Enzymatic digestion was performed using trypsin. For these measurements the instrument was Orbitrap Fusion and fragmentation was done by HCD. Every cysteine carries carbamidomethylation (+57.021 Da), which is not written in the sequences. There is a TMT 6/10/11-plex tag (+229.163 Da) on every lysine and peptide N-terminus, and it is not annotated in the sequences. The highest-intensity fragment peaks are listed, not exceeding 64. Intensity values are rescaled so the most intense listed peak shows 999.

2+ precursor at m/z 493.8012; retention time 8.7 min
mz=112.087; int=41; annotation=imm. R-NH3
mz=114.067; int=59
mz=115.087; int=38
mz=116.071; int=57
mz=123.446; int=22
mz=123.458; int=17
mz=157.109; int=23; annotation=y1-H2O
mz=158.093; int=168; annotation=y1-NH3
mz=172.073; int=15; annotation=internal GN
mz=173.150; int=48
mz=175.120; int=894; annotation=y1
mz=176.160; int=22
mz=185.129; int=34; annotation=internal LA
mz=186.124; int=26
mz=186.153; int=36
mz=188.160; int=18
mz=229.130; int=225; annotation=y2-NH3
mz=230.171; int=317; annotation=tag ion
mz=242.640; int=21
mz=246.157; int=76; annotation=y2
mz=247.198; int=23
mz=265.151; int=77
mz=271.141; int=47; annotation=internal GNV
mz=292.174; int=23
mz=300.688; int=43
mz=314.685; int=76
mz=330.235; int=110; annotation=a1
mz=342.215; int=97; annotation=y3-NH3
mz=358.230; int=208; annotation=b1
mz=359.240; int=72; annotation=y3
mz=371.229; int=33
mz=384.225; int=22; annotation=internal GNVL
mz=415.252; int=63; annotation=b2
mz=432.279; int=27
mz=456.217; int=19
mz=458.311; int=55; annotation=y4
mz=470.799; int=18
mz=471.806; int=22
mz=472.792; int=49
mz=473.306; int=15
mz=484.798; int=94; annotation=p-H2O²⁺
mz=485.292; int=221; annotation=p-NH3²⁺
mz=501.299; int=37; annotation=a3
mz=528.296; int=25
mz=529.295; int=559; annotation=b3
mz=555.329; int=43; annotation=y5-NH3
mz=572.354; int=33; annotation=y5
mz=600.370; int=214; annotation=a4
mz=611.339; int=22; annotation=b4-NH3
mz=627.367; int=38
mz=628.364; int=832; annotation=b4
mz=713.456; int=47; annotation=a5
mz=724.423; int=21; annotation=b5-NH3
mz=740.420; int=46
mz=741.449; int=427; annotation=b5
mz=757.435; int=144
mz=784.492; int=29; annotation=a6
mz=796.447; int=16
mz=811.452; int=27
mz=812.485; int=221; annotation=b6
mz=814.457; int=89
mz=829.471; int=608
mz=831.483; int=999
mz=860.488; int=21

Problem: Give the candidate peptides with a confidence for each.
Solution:
* QGNVLAR: 99%

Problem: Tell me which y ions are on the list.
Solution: y1, y2, y3, y4 and y5.

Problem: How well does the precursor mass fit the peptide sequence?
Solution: The calculated m/z is 493.8009, so the error is +0.7 ppm.

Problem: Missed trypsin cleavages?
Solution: None present.